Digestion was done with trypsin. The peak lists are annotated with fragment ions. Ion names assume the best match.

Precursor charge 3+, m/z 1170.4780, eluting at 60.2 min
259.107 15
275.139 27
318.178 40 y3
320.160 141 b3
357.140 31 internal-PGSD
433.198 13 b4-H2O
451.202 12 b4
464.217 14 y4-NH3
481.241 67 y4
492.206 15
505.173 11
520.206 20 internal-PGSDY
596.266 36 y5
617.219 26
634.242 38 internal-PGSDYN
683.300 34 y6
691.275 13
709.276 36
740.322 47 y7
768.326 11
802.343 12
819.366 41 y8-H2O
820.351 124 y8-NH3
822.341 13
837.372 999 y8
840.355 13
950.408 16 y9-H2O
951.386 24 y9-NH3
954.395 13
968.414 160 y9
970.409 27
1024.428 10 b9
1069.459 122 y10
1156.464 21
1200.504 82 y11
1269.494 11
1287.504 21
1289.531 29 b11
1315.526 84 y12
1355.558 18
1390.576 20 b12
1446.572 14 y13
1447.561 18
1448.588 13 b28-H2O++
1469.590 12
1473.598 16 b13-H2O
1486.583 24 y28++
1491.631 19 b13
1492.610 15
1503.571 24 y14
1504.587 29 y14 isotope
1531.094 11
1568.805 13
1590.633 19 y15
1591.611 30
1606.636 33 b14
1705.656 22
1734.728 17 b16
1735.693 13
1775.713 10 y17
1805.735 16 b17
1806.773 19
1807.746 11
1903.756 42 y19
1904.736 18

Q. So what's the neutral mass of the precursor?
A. It is 3508.412 Da, since (m/z − 1.00728) × 3 gives that value.

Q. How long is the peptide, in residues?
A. Length: 33 residues.

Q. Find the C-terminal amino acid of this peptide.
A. K, that is, lysine.

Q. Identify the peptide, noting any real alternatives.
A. {"GYVMSDWNAQHTTN(+0.98)GAANSGMDMTMPGSDYNGK": 0.95}

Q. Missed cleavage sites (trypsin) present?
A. The peptide contains none.

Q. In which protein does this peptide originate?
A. Beta-glucosidase cel3A (SMACR_05638, A0A8S8ZIP8), residues 256 to 288.